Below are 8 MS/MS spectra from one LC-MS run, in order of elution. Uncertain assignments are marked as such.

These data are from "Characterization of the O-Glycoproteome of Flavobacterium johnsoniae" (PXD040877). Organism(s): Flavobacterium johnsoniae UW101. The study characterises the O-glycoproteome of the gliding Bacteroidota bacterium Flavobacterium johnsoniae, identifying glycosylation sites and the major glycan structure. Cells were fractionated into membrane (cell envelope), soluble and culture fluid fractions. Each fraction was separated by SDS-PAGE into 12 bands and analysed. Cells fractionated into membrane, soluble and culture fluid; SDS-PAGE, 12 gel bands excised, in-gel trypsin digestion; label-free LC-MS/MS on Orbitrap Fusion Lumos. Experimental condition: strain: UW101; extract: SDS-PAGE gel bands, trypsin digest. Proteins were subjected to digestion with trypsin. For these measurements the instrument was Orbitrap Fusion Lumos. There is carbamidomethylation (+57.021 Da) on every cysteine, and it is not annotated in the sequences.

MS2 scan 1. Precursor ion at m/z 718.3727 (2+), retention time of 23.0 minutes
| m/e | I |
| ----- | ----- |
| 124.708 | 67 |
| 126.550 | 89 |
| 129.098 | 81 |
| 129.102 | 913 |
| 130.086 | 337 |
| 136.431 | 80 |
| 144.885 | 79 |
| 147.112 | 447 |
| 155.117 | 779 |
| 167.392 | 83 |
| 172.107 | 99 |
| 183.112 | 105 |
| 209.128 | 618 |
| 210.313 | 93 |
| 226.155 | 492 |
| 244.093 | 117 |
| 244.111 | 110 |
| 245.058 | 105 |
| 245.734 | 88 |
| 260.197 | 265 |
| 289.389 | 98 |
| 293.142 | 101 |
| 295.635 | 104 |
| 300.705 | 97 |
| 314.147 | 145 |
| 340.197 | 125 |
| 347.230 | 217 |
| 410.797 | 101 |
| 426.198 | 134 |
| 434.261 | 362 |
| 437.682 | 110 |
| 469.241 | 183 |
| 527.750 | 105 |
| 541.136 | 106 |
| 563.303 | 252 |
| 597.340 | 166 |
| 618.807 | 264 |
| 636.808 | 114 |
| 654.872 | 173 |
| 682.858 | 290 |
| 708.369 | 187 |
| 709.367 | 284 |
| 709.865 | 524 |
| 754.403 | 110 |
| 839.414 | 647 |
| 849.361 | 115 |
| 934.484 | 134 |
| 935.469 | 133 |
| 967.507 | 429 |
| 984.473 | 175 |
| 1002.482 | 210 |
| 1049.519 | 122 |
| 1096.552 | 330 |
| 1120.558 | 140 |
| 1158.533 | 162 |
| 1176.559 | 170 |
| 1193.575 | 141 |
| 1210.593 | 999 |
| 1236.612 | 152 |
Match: [Delta:H(2)C(2)]-AKNEKEFESSLK
Probability correct: 0.65
Runners-up: other (0.35)
Interpreted peaks:
ion	m/z
y1-H2O	129.102
y1-NH3	130.086
y1	147.112
b2-NH3	209.128
b2	226.155
NE internal	244.093
y2	260.197
b3	340.197
y3	347.230
y4	434.261
b4	469.241
y5	563.303
b5	597.340
b11-NH3(2+)	636.808
b6-H2O	708.369
p-H2O(2+)	709.367
p-NH3(2+)	709.865
y7	839.414
y8	967.507
b8-H2O	984.473
b8	1002.482
y9	1096.552
b10-H2O	1158.533
b10	1176.559
y10-NH3	1193.575
y10	1210.593

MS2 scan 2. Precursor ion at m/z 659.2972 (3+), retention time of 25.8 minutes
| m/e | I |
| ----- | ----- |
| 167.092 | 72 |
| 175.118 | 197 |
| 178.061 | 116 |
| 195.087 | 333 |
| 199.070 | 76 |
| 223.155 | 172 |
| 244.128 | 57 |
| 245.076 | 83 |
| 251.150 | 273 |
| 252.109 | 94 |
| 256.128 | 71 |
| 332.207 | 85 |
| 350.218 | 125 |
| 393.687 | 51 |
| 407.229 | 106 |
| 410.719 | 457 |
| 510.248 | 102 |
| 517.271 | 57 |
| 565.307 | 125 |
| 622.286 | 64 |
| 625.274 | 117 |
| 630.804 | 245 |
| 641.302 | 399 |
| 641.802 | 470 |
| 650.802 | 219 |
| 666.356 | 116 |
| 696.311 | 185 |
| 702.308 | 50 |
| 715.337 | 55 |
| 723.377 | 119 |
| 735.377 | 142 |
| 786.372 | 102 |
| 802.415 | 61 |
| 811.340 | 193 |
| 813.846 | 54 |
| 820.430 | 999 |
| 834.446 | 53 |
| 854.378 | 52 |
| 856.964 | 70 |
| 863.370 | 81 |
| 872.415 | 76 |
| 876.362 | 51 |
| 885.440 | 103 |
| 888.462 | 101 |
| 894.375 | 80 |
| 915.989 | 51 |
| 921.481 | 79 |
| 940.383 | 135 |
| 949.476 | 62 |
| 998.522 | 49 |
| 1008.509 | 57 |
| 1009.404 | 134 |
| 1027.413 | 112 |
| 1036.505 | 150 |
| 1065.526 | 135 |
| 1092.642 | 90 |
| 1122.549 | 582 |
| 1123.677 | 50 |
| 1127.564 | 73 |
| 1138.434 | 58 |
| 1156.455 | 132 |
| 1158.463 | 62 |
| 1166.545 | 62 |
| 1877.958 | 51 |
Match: HLVCN[Deamidated]ADESEPGTFKDR
Probability correct: 0.99
Runners-up: none found
Modified residues: deamidation on N5
Bonds covered: 13 of 16
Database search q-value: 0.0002
Source protein: NADH-quinone oxidoreductase subunit F (nuoF, A5FKK2)
Residues whose order the peaks leave open: H1-L2, F14-D16
Interpreted peaks:
ion	m/z
y1	175.118
a2	223.155
KD internal	244.128
DE internal	245.076
b2	251.150
PGT internal	256.128
b3-H2O	332.207
b3	350.218
y7(2+)	410.719
b4	510.248
y4	565.307
b5	625.274
y5	666.356
b6	696.311
y6	723.377
y7-H2O	802.415
b7	811.340
y7	820.430
y15(2+)	863.370
b8	940.383
y8	949.476
b9-H2O	1009.404
b9	1027.413
y9	1036.505
b10-H2O	1138.434
b10	1156.455

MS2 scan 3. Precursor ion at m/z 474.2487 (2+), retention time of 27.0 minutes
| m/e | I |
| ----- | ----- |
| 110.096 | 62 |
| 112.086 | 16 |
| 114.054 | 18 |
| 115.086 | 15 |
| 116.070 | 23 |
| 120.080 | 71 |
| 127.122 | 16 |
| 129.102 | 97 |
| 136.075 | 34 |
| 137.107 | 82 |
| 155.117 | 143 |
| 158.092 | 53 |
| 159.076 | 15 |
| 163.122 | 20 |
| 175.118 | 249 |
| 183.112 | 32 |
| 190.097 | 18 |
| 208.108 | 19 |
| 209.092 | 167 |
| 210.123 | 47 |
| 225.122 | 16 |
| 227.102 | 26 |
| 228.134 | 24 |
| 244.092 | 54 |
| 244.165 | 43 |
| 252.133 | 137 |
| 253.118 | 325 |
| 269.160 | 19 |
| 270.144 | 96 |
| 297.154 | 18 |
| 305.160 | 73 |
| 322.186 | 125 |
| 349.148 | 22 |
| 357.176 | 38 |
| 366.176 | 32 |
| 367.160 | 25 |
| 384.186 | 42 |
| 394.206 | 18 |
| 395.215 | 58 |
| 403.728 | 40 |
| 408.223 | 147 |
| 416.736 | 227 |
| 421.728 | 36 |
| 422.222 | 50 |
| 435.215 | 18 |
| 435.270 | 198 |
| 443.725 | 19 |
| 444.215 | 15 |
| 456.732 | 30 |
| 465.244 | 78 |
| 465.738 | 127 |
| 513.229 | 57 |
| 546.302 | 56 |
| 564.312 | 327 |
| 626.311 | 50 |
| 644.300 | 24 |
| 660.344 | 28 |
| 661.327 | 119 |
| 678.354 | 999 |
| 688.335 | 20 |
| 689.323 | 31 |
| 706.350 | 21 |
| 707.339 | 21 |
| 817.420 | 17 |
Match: [Delta:H(2)C(2)]-DKNELFR
Probability correct: 0.90
Runners-up: none found
Modified residues: an acetaldehyde adduct on the N-terminus
Bonds covered: 6 of 6
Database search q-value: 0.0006
Source protein: SusC-like TonB-dependent receptor (Fjoh_1560, A5FJN2)
Residues whose order the peaks leave open: none
Interpreted peaks:
ion	m/z
R-NH3 immonium	112.086
a1	114.054
F immonium	120.080
y1-NH3	158.092
y1	175.118
NE internal	244.092
b2-H2O	252.133
b2-NH3	253.118
b2	270.144
y2-NH3	305.160
y2	322.186
NEL internal	357.176
b3-H2O	366.176
b3-NH3	367.160
b3	384.186
y6-NH3(2+)	395.215
y6(2+)	403.728
y3	435.270
p-H2O(2+)	465.244
p-NH3(2+)	465.738
b4	513.229
y4-H2O	546.302
y4	564.312
b5	626.311
y5-H2O	660.344
y5-NH3	661.327
y5	678.354

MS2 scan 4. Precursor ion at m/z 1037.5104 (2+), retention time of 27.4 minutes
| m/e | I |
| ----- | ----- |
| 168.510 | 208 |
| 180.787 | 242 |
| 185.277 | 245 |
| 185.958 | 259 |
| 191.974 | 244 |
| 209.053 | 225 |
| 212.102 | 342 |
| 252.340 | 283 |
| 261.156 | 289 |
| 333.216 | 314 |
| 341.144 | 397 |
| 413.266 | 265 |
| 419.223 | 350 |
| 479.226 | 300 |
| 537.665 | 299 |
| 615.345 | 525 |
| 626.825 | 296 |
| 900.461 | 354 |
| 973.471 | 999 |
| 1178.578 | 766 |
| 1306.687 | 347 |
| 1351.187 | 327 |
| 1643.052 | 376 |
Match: NPENLEAKGFGSSQPVASNK
Probability correct: 0.90
Runners-up: none found
Modified residues: none
Bonds covered: 7 of 19
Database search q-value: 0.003
Source protein: OmpA/MotB domain protein (Fjoh_0697, A5FM39)
Residues whose order the peaks leave open: N1-P2, N4-A7, G9-Q14, P15-V16, A17-S18, N19-K20
Interpreted peaks:
ion	m/z
b2	212.102
y2	261.156
b3	341.144
y4	419.223
y6	615.345
y12	1178.578
y13	1306.687

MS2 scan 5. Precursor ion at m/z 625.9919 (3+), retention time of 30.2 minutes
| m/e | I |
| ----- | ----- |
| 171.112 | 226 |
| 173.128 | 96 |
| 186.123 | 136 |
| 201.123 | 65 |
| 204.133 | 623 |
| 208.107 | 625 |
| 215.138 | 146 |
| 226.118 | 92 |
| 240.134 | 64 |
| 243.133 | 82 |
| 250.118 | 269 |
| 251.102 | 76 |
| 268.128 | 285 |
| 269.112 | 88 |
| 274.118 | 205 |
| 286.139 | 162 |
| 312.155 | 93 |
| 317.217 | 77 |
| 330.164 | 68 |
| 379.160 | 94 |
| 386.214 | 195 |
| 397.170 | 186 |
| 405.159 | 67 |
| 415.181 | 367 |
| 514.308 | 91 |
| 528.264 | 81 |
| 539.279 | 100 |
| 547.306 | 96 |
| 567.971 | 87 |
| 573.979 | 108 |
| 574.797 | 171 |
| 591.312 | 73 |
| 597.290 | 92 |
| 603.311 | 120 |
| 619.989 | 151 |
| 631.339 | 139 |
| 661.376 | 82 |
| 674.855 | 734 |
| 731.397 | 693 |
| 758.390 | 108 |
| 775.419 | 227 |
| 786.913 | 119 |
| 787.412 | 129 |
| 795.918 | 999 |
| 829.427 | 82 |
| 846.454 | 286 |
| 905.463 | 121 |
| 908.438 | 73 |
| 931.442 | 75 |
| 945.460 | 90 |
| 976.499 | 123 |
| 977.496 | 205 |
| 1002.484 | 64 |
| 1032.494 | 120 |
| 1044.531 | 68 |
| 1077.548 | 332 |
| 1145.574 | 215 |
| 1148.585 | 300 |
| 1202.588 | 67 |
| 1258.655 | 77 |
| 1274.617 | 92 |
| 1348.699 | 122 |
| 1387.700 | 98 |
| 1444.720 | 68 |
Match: [Acetyl]-DKEISIATASRDETIGK
Probability correct: 0.75
Runners-up: DK[Acetyl]EISIATASRDETIGK (0.15)
Source protein: Band 7 protein (Fjoh_0860, A5FLN0)
Interpreted peaks, taking the likeliest candidate:
ion	m/z
IG internal	171.112
y2-H2O	186.123
y4-NH3(2+)	201.123
y2	204.133
TI internal	215.138
EI internal	243.133
b2-H2O	268.128
b2-NH3	269.112
b2	286.139
EIS-H2O internal	312.155
y3	317.217
EIS internal	330.164
b3-H2O	397.170
b3	415.181
b4	528.264
y10(2+)	539.279
y5	547.306
y11(2+)	574.797
b5-H2O	597.290
p-H2O(3+)	619.989
y12(2+)	631.339
y13(2+)	674.855
y14(2+)	731.397
y15-H2O(2+)	786.913
y15-H2O(2+) 13C	787.412
y15(2+)	795.918
y8	905.463
y9	976.499
y10	1077.548
y11	1148.585
y13	1348.699

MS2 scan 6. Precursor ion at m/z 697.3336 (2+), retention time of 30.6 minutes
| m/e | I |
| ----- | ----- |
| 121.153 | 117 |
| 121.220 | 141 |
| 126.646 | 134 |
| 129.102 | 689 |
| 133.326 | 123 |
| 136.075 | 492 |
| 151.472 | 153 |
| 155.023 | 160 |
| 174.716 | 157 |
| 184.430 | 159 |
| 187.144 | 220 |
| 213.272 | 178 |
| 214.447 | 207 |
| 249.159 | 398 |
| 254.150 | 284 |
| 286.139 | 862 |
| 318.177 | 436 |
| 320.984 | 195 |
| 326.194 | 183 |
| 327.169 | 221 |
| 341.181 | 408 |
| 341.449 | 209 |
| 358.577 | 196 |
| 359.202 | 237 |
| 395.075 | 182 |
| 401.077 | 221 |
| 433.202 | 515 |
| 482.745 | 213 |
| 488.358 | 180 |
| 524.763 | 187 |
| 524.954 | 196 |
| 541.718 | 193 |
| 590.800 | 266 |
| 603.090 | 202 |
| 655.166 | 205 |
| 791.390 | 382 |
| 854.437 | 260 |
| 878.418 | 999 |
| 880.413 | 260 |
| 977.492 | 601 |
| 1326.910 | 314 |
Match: IGDMVSSGTIN[Deamidated]GNK
Probability correct: 0.90
Runners-up: none found
Modified residues: deamidation on N11
Bonds covered: 6 of 13
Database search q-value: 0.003
Source protein: Heavy metal translocating P-type ATPase (Fjoh_3074, A5FFC0)
Residues whose order the peaks leave open: I1-D3, S7-I10, G12-K14
Interpreted peaks:
ion	m/z
y1-H2O	129.102
b3	286.139
y3	318.177
y4	433.202
y8	791.390
y9	878.418
y10	977.492

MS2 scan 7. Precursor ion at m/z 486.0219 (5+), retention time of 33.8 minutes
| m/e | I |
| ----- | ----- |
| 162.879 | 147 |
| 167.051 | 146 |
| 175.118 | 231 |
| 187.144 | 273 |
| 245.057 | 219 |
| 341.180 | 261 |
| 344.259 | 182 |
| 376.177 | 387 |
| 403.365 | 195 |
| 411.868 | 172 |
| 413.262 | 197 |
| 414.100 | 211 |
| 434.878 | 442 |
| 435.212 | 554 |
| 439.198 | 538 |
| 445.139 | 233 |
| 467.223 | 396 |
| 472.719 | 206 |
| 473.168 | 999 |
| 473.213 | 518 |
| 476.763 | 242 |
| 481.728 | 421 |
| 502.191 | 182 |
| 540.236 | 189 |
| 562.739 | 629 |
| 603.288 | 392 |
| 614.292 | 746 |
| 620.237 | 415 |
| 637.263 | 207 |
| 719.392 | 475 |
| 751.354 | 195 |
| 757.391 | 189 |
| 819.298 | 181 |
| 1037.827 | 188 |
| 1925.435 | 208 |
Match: M[Oxidation]D[Dehydrated]LDFKFNDPKDPNHFYER
Probability correct: 0.75
Runners-up: M[Oxidation]DLD[Dehydrated]FKFNDPKDPNHFYER (0.15)
Source protein: Peptidase family M28 (Fjoh_4661, A5FAV9)
Interpreted peaks, taking the likeliest candidate:
ion	m/z
y1	175.118
b2	245.057
DPK internal	341.180
y5(2+)	376.177
y10(3+)	434.878
y10(3+) 13C	435.212
b7-H2O(2+)	439.198
y3	467.223
y7-H2O(2+)	472.719
b4	473.168
y11(3+)	473.213
y7(2+)	481.728
b9(2+)	562.739
y9(2+)	603.288
y4	614.292
b5	620.237
y5	751.354

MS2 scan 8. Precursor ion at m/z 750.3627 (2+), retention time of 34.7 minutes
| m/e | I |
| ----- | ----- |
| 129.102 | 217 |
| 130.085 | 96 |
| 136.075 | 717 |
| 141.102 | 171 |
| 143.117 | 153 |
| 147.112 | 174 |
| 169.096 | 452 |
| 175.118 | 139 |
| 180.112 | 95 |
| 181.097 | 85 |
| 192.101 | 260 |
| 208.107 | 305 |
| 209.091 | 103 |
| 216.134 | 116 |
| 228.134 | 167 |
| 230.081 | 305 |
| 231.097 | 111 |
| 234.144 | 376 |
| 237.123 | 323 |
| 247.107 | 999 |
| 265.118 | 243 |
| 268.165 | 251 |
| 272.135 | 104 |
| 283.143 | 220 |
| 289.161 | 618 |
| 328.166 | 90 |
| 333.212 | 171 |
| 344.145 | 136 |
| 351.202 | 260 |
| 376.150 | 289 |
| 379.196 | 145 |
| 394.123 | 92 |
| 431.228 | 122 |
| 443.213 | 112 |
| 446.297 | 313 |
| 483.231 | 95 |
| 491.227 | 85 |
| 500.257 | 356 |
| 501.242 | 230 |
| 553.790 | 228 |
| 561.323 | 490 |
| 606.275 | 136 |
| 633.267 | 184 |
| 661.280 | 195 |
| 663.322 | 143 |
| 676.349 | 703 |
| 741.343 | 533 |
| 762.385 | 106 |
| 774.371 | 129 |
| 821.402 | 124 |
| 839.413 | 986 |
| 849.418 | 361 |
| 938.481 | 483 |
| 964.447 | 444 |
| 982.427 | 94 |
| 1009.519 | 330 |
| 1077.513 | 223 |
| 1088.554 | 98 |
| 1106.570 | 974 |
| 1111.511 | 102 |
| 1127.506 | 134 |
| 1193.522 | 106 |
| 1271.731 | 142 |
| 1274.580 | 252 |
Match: YTEPAVYN[Deamidated]DIVSK
Probability correct: 0.99
Runners-up: none found
Modified residues: deamidation on N8
Bonds covered: 11 of 12
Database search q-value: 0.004
Source protein: (P)ppGpp synthetase I, SpoT/RelA (Fjoh_2223, A5FHR5)
Residues whose order the peaks leave open: Y1-T2
Interpreted peaks:
ion	m/z
y1-H2O	129.102
y1-NH3	130.085
Y immonium	136.075
PA-CO internal	141.102
y1	147.112
PA internal	169.096
y2-H2O	216.134
TE internal	231.097
y2	234.144
a2	237.123
b2-H2O	247.107
b2	265.118
PAV internal	268.165
y3	333.212
N[Deamidated]DI internal	344.145
b3-H2O	376.150
YN[Deamidated]D internal	394.123
PAVY internal	431.228
N[Deamidated]DIV internal	443.213
y4	446.297
y10(2+)	553.790
y5	561.323
PAVYN[Deamidated]D internal	661.280
y6	676.349
y7-H2O	821.402
y7	839.413
y8	938.481
y9	1009.519
y10-H2O	1088.554
y10	1106.570